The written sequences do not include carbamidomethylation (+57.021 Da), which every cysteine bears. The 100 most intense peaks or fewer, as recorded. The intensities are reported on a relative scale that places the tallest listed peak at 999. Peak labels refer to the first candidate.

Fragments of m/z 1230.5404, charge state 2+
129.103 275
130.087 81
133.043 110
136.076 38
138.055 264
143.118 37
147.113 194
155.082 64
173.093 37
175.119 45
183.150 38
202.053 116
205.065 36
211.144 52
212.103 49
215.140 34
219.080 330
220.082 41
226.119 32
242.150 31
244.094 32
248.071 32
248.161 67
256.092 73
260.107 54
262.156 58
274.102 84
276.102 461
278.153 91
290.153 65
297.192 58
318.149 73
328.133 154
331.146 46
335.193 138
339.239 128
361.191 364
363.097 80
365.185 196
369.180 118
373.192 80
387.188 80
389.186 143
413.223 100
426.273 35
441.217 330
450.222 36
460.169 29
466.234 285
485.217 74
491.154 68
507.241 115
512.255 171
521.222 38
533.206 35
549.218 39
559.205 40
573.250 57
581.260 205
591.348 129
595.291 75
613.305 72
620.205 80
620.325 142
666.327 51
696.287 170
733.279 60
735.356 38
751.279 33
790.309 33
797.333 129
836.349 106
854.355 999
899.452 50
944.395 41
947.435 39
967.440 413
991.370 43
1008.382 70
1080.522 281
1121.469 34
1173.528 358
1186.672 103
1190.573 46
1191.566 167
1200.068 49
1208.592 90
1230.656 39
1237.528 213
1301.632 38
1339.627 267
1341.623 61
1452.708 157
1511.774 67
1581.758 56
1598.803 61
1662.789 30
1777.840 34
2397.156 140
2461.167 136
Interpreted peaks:
ion	m/z
y1-H2O	129.103
y1-NH3	130.087
imm(C(cam))	133.043
y1	147.113
b2-CH4SO	155.082
internal M(ox)G	205.065
b3-CH4SO	212.103
b2	219.080
b2 13C	220.082
internal QL	242.150
internal DQ	244.094
internal CS	248.071
internal GTD-H2O	256.092
internal MQ	260.107
internal GTD	274.102
b3	276.102
y2	278.153
internal M(ox)GI	318.149
internal GIC	331.146
a4	361.191
internal CSD	363.097
y3	365.185
internal IMQ	373.192
internal IGTD	387.188
b4	389.186
internal SDQE	460.169
y4	466.234
b5-CH4SO	485.217
internal CSDQ	491.154
a5	521.222
b5	549.218
y5	581.260
y6	696.287
b7	751.279
y7	797.333
y8-H2O	836.349
y8	854.355
y17-H2O^2	947.435
y9	967.440
b9	1008.382
y10	1080.522
b10	1121.469
y11-H2O	1190.573
y11-NH3	1191.566
y11	1208.592
y12	1339.627
y13	1452.708
y14	1581.758
Peptide: AM(ox)GICSDQEIMQLIGTDDTSMK
Confidence in the match: very high
Mods: oxidation on M2; Molecular formula: C98H166N26O39S4; Error: -1.1 ppm; Share of listed intensity explained: 60%; Backbone bonds with an ion: 19 of 21; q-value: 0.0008; Protein: DNA-directed RNA polymerase subunit beta (LOC118266689, A0A2H1VAK1); Taxon: Spodoptera frugiperda; Observed mass: 2459.066 Da; Order taken from the database: A1-M2, S6-D7

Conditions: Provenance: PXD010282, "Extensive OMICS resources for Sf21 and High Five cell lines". The study's record names Spodoptera frugiperda and Trichoplusia ni. Conditions of this sample: strain: Sf21; material: cells; extract: tryptic peptides, high pH reversed-phase prefractionated; method: MaxQuant Andromeda peak list, HCD FTMS. For digestion, trypsin was used. Note that fragments of known charge are reported as if singly charged.